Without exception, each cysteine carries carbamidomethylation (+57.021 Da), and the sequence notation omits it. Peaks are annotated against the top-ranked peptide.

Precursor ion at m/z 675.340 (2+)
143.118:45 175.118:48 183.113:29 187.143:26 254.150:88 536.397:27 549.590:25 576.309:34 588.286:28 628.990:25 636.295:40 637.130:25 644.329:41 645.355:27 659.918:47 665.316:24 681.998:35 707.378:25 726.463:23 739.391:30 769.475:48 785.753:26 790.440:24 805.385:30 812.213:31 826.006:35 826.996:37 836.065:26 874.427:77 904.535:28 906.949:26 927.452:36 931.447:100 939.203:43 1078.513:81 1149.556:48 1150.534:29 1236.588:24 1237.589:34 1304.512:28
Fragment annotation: 183.113 (b2-H2O+), 254.150 (b3-H2O+), 874.427 (y7+), 931.447 (y8+), 1078.513 (y9+), 1149.556 (y10+), 1236.588 (y11+), 1237.589 (y11+ iso1)
Sequences that fit:
  ISAFGYLECSAK[Label:2H(4)]: probable
Bond coverage: 5 of 11
Protein's organism: Homo sapiens

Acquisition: Species: Homo sapiens. Sample conditions: treatment: vehicle (DMSO). Digest: trypsin. Instrument: Orbitrap Fusion Lumos (fragmentation by HCD).